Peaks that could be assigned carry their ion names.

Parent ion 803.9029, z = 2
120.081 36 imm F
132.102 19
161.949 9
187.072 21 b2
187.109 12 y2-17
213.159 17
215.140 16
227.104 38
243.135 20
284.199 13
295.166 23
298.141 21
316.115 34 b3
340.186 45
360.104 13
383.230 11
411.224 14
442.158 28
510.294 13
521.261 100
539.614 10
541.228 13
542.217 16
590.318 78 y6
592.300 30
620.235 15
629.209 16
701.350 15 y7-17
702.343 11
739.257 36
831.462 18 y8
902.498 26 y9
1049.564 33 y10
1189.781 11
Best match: DAELEFAIQPSTTGK (prob. 90%)
Mods: none; Monoisotopic mass: 1605.7886 Da; Mass error: +1.6 ppm; Share of listed intensity explained: 33%; Precursor neutral mass: 1605.791 Da; Specificity: one end was not made by the enzyme

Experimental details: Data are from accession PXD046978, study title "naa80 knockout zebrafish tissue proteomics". Derived from Danio rerio. Conditions of this sample: material: gut; genotype: wild type. The digestion used trypsin. Peptides were fragmented with HCD and the spectra were recorded on Orbitrap Exploris 480.